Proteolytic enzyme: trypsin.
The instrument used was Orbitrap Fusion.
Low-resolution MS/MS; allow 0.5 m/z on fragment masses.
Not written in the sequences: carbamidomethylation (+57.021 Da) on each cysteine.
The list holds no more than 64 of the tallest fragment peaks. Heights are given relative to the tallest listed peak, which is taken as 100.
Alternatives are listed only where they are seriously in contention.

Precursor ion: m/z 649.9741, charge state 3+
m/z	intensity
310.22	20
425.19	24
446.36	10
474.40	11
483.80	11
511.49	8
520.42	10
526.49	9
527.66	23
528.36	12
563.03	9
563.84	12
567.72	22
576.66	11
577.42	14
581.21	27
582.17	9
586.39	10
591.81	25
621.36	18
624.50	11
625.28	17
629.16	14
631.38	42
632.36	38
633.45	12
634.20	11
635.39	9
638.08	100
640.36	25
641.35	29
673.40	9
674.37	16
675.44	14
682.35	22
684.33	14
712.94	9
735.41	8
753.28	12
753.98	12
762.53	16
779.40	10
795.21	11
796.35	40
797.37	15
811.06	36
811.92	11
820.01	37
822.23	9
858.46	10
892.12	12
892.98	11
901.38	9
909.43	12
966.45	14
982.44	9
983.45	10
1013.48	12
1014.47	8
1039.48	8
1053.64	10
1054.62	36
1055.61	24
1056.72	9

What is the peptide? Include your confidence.
KEYTVGGSSGWNTGVDYK (99%)

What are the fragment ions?
- 796.35: y7
- 820.01: b16++
- 811.06: b16-H2O++
- 581.21: y5
- 425.19: y3
- 682.35: y6
- 310.22: y2
- 621.36: b5
- 762.53: b15++
- 797.37: y7 M+1
- 684.33: b13++
- 966.45: b10
- 909.43: b9
- 563.84: y10++
- 483.80: b10++
- 520.42: y9++
- 779.40: y7-NH3
- 901.38: b17++ or y17-H2O++
- 712.94: b14++
- 582.17: y5 M+1
- 982.44: y8
- 1039.48: y9
- 735.41: b7

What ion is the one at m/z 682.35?
The peak at m/z 682.35 is the ion y6, which here means the last 6 residues (TGVDYK), charge 1+.

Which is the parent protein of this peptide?
Phytocyanin domain-containing protein (KP509_33G010800, A0A8T2QNU6), residues 27 to 44.